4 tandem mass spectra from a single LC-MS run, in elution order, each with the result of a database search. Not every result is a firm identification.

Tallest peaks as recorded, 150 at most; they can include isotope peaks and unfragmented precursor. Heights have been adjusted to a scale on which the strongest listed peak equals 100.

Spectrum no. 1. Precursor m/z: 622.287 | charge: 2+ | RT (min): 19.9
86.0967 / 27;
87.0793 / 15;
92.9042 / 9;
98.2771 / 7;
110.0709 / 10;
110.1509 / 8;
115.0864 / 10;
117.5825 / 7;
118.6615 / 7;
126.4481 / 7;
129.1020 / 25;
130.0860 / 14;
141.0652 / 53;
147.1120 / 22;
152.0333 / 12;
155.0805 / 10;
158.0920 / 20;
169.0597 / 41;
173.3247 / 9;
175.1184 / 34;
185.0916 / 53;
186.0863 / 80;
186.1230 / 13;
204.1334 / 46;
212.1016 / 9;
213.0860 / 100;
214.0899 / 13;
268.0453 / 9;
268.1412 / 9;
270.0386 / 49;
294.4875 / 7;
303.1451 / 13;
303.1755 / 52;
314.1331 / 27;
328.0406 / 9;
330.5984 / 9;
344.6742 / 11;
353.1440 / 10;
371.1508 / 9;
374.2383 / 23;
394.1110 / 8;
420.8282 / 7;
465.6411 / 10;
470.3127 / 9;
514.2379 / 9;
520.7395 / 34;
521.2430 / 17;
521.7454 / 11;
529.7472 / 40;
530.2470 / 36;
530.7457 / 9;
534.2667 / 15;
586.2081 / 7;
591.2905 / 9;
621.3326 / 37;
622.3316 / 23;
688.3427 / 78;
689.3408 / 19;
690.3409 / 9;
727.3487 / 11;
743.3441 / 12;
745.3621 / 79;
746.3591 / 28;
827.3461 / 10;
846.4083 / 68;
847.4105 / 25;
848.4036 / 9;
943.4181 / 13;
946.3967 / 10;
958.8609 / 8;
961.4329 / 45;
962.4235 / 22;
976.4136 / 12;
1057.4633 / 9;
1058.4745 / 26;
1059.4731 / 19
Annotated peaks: none
Top hit: unassigned

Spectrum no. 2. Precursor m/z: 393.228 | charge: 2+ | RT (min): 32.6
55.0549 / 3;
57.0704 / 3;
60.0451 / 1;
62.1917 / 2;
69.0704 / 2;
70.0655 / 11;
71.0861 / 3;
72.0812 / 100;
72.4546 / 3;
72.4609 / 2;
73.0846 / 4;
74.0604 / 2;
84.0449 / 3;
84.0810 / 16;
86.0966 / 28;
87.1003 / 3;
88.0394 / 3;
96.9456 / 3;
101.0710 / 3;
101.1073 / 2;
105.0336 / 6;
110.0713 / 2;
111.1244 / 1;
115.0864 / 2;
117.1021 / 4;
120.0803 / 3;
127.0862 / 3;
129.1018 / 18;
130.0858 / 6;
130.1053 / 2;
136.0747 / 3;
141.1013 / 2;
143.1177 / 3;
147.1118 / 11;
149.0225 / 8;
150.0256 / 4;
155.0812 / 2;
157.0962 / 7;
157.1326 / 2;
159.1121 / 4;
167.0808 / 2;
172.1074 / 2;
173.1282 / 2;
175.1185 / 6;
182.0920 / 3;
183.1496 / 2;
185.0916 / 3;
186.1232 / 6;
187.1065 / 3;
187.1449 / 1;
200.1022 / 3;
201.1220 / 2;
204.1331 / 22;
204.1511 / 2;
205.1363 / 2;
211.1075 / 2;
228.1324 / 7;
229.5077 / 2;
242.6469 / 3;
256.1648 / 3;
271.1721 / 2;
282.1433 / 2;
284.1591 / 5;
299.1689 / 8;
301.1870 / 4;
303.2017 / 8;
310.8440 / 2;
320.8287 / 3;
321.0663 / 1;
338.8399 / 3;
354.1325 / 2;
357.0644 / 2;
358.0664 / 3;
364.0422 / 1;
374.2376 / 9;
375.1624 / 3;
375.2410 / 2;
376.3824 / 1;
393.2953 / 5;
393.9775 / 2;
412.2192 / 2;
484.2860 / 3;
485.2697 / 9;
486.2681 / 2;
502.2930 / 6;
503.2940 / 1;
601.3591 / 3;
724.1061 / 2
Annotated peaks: none
Top hit: no reliable match

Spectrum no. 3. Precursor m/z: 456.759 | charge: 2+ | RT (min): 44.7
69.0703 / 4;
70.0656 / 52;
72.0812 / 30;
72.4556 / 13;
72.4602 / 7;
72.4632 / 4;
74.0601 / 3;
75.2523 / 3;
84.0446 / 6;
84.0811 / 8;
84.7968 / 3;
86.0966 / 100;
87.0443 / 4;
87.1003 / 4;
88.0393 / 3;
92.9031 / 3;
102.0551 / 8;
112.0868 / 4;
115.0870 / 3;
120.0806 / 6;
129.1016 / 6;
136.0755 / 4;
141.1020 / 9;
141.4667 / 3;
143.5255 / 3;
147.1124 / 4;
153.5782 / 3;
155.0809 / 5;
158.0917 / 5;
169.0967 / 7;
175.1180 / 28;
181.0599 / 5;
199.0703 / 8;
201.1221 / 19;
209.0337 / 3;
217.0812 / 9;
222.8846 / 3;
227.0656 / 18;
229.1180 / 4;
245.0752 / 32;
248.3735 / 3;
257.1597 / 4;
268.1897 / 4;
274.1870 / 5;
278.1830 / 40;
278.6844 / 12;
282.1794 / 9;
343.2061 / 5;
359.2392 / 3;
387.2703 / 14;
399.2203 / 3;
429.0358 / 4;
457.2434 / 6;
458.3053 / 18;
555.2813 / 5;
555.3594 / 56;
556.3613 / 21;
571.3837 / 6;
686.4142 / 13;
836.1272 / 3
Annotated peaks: [(175.1180, "y1 +R"), (274.1870, "y2 +V"), (387.2703, "y3 +L"), (555.3594, "y5 +PA"), (278.1830, "y5^2+"), (245.0752, "b2 +ED"), (158.0917, "y1-17"), (257.1597, "y2-17"), (227.0656, "b2-18"), (102.0551, "a1"), (217.0812, "a2"), (141.1020, "int(PA-28)"), (169.0967, "int(PA)"), (201.1221, "int(DI-28)"), (229.1180, "int(DI)"), (282.1794, "int(IPA)"), (70.0656, "imm(P)"), (72.0812, "imm(V)"), (84.0446, "imm(E-18)"), (86.0966, "imm(L/I)"), (88.0393, "imm(D)"), (112.0868, "imm(R-17)"), (87.1003, "imm(L/I) iso1"), (278.6844, "y5^2+ iso1"), (556.3613, "y5 iso1")]
Top hit: EDIPALVR
Certainty: 0.75
Also possible: -

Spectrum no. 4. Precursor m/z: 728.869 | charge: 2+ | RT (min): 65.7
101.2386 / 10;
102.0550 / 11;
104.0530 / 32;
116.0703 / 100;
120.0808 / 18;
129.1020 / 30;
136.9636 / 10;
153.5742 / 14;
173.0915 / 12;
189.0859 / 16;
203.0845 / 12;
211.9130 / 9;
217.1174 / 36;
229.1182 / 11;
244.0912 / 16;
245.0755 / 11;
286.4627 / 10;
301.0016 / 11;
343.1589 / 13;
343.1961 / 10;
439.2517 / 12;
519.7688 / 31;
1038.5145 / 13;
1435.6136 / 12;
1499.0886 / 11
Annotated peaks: [(116.0703, "y1 +P"), (217.1174, "y2 +T"), (244.0912, "b2 +QD"), (343.1589, "b3 +V"), (519.7688, "b9^2+"), (173.0915, "int(AT)"), (203.0845, "int(MA)"), (229.1182, "int(LD)"), (245.0755, "int(DE)"), (343.1961, "int(DVK)"), (439.2517, "int(PILD)"), (102.0550, "imm(E)"), (104.0530, "imm(M)")]
Top hit: QDVKPILDEMATP
Certainty: 0.75
Also possible: -

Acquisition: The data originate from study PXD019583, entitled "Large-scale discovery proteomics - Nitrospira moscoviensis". Sample source (organism): Nitrospira moscoviensis. Experimental condition: run type: fraction series; strain: M-1; genome: NZ_CP011801.1; material: cells; medium: NOB mineral salts medium with nitrite; setting: membrane bioreactor, steady state; extract: soluble protein fraction, high pH reversed-phase fractionated; fraction: high pH fraction 2. The proteins underwent trypsin digestion. The instrument used was Q Exactive.